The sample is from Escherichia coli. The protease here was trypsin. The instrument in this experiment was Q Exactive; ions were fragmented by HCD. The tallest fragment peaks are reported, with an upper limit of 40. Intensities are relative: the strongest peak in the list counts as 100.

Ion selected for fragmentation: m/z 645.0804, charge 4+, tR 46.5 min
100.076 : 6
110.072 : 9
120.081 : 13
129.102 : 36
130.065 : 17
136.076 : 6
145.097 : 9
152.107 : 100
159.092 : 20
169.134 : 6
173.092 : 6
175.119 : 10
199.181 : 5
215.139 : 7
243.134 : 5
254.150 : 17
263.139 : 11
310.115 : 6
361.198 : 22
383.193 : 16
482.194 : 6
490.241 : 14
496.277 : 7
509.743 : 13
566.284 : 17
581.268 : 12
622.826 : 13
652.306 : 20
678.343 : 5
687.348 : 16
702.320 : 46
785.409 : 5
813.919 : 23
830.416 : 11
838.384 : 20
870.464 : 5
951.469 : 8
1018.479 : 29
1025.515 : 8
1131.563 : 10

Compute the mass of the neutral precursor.
Neutral mass: 2576.292 Da; formula: (m/z − 1.00728) × 4.

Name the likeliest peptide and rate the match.
ATDGHVAWLGK[Crotonyl]ELLGMKPDEWR
How sure: near certain

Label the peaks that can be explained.
y5: 702.320
y8: 1018.479
y13++: 813.919
y2: 361.198
Imm-W: 159.092
b8: 838.384
b7: 652.306
y9++: 566.284
int(GK[Crotonyl]): 254.150
int(GK[Crotonyl]E): 383.193
y11++: 687.348
y3: 490.241
y10++: 622.826
y8++: 509.743
b6: 581.268
y6: 830.416
y9: 1131.563
y1: 175.119
a2: 145.097
Imm-H: 110.072
b9: 951.469
int(EL-CO): 215.139
int(LGK[Crotonyl]E): 496.277
b5: 482.194
int(DGH): 310.115
b2: 173.092
int(EL): 243.134
y12++: 785.409
y11-H2O++: 678.343
y14++: 870.464

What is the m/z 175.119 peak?
What appears at m/z 175.119 is y1, namely the last residue (R), charge 1+.

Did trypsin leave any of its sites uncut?
No missed cleavages.